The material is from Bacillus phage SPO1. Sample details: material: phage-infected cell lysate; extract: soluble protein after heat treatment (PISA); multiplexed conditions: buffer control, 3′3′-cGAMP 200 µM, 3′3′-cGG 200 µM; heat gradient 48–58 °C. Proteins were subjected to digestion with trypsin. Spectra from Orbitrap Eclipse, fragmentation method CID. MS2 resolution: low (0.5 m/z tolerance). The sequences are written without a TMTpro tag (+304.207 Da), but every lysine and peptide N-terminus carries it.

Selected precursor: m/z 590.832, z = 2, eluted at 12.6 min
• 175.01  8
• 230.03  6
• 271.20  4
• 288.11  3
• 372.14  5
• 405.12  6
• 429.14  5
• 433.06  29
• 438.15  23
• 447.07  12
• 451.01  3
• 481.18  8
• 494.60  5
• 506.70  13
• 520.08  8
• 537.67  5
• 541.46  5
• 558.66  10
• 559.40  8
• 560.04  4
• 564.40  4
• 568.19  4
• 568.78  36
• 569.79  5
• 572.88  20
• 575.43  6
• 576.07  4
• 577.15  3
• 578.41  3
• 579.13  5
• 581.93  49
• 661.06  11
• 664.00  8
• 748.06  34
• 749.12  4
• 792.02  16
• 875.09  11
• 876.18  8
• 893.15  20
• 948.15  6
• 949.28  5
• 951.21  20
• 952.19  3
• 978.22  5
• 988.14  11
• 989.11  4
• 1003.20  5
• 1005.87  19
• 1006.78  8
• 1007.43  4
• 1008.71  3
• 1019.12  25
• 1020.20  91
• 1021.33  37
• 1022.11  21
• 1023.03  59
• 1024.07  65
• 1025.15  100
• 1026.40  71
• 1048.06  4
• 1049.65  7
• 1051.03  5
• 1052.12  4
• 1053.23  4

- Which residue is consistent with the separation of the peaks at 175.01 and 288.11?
  The spacing comes out at 113.10. That corresponds to leucine or isoleucine (L/I), residue mass 113.08.

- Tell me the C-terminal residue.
  R, that is, arginine.

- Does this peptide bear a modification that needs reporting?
  No, none.

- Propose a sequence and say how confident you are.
  QSGSQTLR
Match probability: 99%
Next best: nothing close

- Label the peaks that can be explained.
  {"y1": 175.01, "y2": 288.11, "a1": 405.12, "b1": 433.06, "b2": 520.08, "b3-NH3": 560.04, "precursor-H2O++": 581.93, "y6": 661.06, "b4": 664.00, "y7": 748.06, "y7 M+1": 749.12, "b5": 792.02, "b6-H2O": 875.09, "b6": 893.15, "b7-H2O": 988.14, "b7-H2O M+1": 989.11}